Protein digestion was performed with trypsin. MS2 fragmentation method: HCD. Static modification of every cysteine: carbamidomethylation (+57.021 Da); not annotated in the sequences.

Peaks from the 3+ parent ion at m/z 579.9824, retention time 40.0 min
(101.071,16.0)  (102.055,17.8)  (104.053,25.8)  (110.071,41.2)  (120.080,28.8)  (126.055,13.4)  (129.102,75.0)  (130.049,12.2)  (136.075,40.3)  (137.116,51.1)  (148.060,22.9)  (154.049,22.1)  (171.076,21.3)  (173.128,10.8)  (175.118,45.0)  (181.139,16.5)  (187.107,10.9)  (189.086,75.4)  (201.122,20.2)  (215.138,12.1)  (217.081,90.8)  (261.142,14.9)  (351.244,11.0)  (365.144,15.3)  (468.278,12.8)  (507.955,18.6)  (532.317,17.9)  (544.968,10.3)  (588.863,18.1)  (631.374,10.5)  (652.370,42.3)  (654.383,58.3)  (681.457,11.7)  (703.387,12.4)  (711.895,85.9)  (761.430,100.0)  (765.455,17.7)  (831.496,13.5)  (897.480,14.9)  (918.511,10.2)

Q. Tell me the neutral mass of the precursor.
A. The value is 1736.925 Da, the product of (m/z − 1.00728) and 3.

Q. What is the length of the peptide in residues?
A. 14 residues in total.

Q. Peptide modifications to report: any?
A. No modifications to list.

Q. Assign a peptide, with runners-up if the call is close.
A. {"SEVDMLKIRSEFKR": "99%"}

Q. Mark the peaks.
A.
mz,ion
761.430,y(12)^2
217.081,b(2)
711.895,y(11)^2
189.086,a(2)
654.383,y(10)^2
175.118,y(1)
120.080,F immonium
104.053,M immonium
507.955,y(12)^3
588.863,y(9)^2
532.317,y(8)^2
102.055,E immonium
468.278,y(7)^2
703.387,y(11)-17^2
918.511,y(7)-17